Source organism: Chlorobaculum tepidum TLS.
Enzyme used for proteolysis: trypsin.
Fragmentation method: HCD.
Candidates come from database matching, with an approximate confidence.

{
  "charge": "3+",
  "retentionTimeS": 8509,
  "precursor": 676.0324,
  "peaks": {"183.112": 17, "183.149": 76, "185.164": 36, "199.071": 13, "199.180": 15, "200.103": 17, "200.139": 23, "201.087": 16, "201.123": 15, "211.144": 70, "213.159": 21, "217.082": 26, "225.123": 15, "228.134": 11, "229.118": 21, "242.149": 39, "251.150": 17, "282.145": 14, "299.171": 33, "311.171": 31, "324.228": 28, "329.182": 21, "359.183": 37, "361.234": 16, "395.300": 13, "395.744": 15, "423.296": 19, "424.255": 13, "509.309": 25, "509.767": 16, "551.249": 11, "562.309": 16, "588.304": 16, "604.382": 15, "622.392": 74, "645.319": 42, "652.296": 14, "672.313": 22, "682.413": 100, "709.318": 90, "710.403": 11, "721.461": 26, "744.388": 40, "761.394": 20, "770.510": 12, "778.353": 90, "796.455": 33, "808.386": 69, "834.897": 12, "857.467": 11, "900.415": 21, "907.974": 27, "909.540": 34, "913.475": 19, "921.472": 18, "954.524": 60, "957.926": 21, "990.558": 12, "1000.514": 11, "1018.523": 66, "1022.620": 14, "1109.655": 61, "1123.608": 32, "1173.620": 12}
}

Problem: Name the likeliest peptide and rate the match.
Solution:
1. QAVPLLVSEAPIVGTGM[Oxidation]EAK (99%)

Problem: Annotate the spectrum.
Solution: 200.103 = b2, 200.139 = y2-H2O, 201.123 = y2-NH3, 282.145 = b3-NH3, 299.171 = b3, 324.228 = internal PLL, 329.182 = y3-H2O, 423.296 = internal VPLL, 509.309 = b5, 509.767 = y10²⁺, 551.249 = y5, 604.382 = b6-H2O, 622.392 = b6, 645.319 = y7-CH4SO, 652.296 = y6, 709.318 = y7, 721.461 = b7, 744.388 = y8-CH4SO, 808.386 = y8, 857.467 = y9-CH4SO, 921.472 = y9, 954.524 = y10-CH4SO, 990.558 = b10-H2O, 1000.514 = y10-H2O, 1018.523 = y10
Probable co-eluting peptide: IQSIINPPDLLK (2+), giving 242.149 = b2, 682.413 = y6, 796.455 = y7, 909.540 = y8, 1022.620 = y9, 1109.655 = y10